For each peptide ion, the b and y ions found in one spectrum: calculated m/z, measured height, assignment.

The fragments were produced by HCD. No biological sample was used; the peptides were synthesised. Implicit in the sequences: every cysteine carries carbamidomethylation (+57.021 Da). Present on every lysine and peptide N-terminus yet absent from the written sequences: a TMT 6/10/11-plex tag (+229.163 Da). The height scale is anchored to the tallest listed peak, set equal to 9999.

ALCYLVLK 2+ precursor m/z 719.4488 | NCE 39
[301.207] 9999 (b1); [376.276] 8398 (y1); [414.291] 5800 (b2); [489.360] 7997 (y2)
[574.322] 6201 (b3); [588.428] 5497 (y3); [701.512] 3999 (y4); [737.385] 5600 (b4)
[850.469] 6201 (b5); [864.576] 2700 (y5); [949.538] 3899 (b6); [1024.606] 2099 (y6)
[1062.622] 1500 (b7); [1137.690] 1600 (y7)

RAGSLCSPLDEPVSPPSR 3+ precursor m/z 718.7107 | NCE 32
[175.119] 700 (y1); [228.632] 400 (y4^2); [301.185] 200 (b4^2); [357.727] 200 (b5^2)
[359.204] 400 (y3); [370.208] 1100 (y7^2); [386.271] 100 (b1); [437.742] 1400 (b6^2)
[456.257] 2500 (y4); [481.258] 2600 (b7^2); [529.784] 1000 (b8^2); [543.289] 2800 (y5)
[586.326] 1700 (b9^2); [597.312] 600 (y11^2); [601.362] 100 (b4); [640.828] 100 (y12^2)
[642.357] 1300 (y6); [643.840] 9999 (b10^2); [708.361] 4699 (b11^2); [714.446] 300 (b5)
[739.410] 7099 (y7); [756.888] 800 (b12^2); [806.422] 700 (b13^2); [849.938] 600 (b14^2)
[868.452] 2900 (y8); [874.477] 300 (b6); [961.509] 1100 (b7); [983.479] 2300 (y9)
[990.507] 100 (b17^2); [1096.563] 700 (y10); [1171.646] 100 (b9); [1193.616] 1200 (y11)
[1280.648] 400 (y12); [1286.672] 700 (b10); [1415.715] 500 (b11)

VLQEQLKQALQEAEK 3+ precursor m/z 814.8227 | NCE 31
[329.239] 9999 (b1); [376.276] 5000 (y1); [576.355] 2500 (y3); [649.416] 2500 (b7^2)
[705.398] 2500 (y4); [713.445] 5000 (b8^2); [748.964] 5000 (b9^2); [805.506] 9999 (b10^2)
[808.493] 2500 (y10^2); [833.457] 5000 (y5); [869.535] 5000 (b11^2); [934.056] 5000 (b12^2)
[946.541] 2500 (y6); [1034.096] 2500 (b14^2); [1057.615] 7499 (y14^2); [1145.636] 2500 (y8)

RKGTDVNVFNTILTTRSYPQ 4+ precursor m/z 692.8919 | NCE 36
[147.076] 3000 (y1); [244.129] 9999 (y2); [339.547] 1100 (b5^3); [372.268] 100 (b2^2)
[386.271] 200 (b1); [407.193] 400 (y3); [410.584] 3401 (b7^3); [443.607] 3999 (b8^3)
[451.303] 200 (b4^2); [492.629] 2099 (b9^3); [508.816] 6899 (b5^2); [530.644] 5297 (b10^3)
[564.326] 1400 (b11^3); [615.372] 9999 (b7^2); [664.906] 7997 (b8^2); [673.398] 100 (b14^3)
[738.440] 5200 (b9^2); [751.373] 1899 (y6); [759.114] 1500 (b16^3); [788.125] 1400 (b17^3)
[795.462] 8398 (b10^2); [842.480] 1100 (b18^3); [845.986] 3899 (b11^2); [852.421] 6699 (y7)
[902.528] 800 (b12^2); [959.070] 200 (b13^2); [965.505] 9198 (y8); [1016.625] 200 (b5)
[1078.589] 1000 (y9); [1179.637] 500 (y10); [1181.684] 200 (b17^2); [1229.737] 200 (b7)
[1293.680] 300 (y11)

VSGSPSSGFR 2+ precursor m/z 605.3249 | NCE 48
[175.119] 9999 (y1); [322.187] 900 (y2); [329.239] 4799 (b1); [379.209] 1400 (y3)
[416.271] 2199 (b2); [466.241] 1100 (y4); [473.292] 3701 (b3); [553.273] 300 (y5)
[560.324] 8798 (b4); [650.326] 1999 (y6); [737.358] 400 (y7); [744.409] 1000 (b6)
[794.379] 600 (y8); [831.441] 800 (b7); [881.411] 2099 (y9); [888.462] 600 (b8)

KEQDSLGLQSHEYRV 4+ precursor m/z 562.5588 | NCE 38
[118.086] 100 (y1); [274.187] 200 (y2); [294.218] 300 (b1^2); [352.180] 1200 (y5^2)
[358.739] 400 (b2^2); [395.696] 500 (y6^2); [422.768] 300 (b3^2); [437.251] 1600 (y3)
[480.282] 3100 (b4^2); [523.798] 3401 (b5^2); [544.778] 100 (y9^2); [561.314] 100 (b11^3)
[566.293] 1500 (y4); [580.340] 1899 (b6^2); [587.428] 200 (b1); [608.851] 9999 (b7^2)
[644.836] 100 (y11^2); [665.393] 2099 (b8^2); [703.352] 1300 (y5); [729.422] 1000 (b9^2)
[772.938] 300 (b10^2); [790.384] 1899 (y6); [918.443] 600 (y7); [1088.548] 300 (y9)
[1216.694] 100 (b7)

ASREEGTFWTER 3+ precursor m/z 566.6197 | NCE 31
[175.119] 9999 (y1); [272.674] 1800 (b3^2); [296.148] 300 (y4^2); [301.207] 500 (b1)
[304.162] 600 (y2); [337.195] 1200 (b4^2); [369.682] 400 (y5^2); [388.239] 500 (b2)
[401.716] 4899 (b5^2); [405.209] 1899 (y3); [430.227] 600 (b6^2); [480.751] 1000 (b7^2)
[554.285] 3501 (b8^2); [591.289] 3899 (y4); [647.325] 3899 (b9^2); [655.810] 300 (y10^2)
[673.383] 200 (b4); [697.849] 4499 (b10^2); [699.326] 400 (y11^2); [738.357] 3000 (y5)
[762.370] 9398 (b11^2); [839.405] 1100 (y6); [896.426] 4099 (y7); [960.495] 200 (b7)
[1025.469] 1300 (y8); [1107.563] 700 (b8); [1154.511] 1200 (y9); [1293.642] 200 (b9)

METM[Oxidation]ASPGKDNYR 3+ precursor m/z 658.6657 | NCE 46
[175.119] 7900 (y1); [338.182] 1600 (y2); [361.211] 5400 (b1); [452.225] 9999 (y3)
[490.253] 4299 (b2); [539.796] 3200 (y7^2); [567.252] 1200 (y4); [583.312] 900 (y8^2)
[591.301] 3999 (b3); [618.830] 600 (y9^2); [738.336] 600 (b4); [807.393] 400 (y12^2)
[981.531] 500 (y6); [1078.584] 1999 (y7); [1165.616] 800 (y8); [1236.653] 600 (y9)

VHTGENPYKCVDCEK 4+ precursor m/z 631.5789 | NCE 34
[233.652] 1400 (b2^2); [284.176] 1200 (b3^2); [312.687] 2199 (b4^2); [329.239] 1999 (b1)
[333.178] 400 (y3^2); [376.276] 3601 (y1); [377.208] 4399 (b5^2); [434.230] 9398 (b6^2)
[466.298] 4399 (b2); [482.756] 1999 (b7^2); [495.614] 1000 (b9^3); [505.318] 2600 (y2)
[548.957] 1000 (b10^3); [552.955] 4399 (y9^3); [567.345] 1000 (b3); [620.322] 800 (b12^3)
[624.367] 600 (b4); [665.349] 4799 (y3); [698.870] 6401 (y7^2); [753.409] 2600 (b5)
[780.376] 8598 (y4); [822.932] 800 (b10^2); [828.928] 9999 (y9^2); [867.452] 3401 (b6)
[879.444] 1400 (y5); [885.950] 1600 (y10^2); [950.471] 600 (y11^2); [978.982] 600 (y12^2)
[1039.475] 1000 (y6)

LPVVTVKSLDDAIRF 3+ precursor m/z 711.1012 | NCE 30
[166.086] 300 (y1); [322.187] 200 (y2); [343.254] 7099 (b1); [506.309] 3798 (y4)
[539.375] 300 (b3); [598.413] 1100 (b7^2); [621.336] 2800 (y5); [638.444] 300 (b4)
[641.929] 200 (b8^2); [647.372] 400 (y9^2); [696.906] 300 (y10^2); [698.471] 500 (b9^2)
[736.362] 300 (y6); [747.430] 600 (y11^2); [755.984] 3999 (b10^2); [796.964] 300 (y12^2)
[813.498] 4599 (b11^2); [846.498] 200 (y13^2); [849.016] 1000 (b12^2); [895.025] 9999 (y14^2)
[905.558] 400 (b13^2); [936.479] 400 (y8)

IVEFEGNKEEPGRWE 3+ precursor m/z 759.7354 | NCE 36
[148.060] 800 (y1); [334.140] 900 (y2); [343.254] 6098 (b1); [442.323] 2700 (b2)
[490.241] 300 (y3); [547.262] 300 (y4); [571.365] 3701 (b3); [630.333] 700 (y8^2)
[644.315] 9999 (y5); [687.354] 600 (y9^2); [688.403] 1500 (b8^2); [715.865] 3798 (y10^2)
[718.434] 1400 (b4); [752.924] 3798 (b9^2); [773.358] 1899 (y6); [780.386] 700 (y11^2)
[817.445] 6601 (b10^2); [847.476] 1899 (b5); [853.920] 1700 (y12^2); [865.972] 300 (b11^2)
[894.483] 1000 (b12^2); [902.400] 600 (y7); [904.498] 500 (b6); [918.442] 1100 (y13^2)
[967.976] 3000 (y14^2); [1018.541] 300 (b7)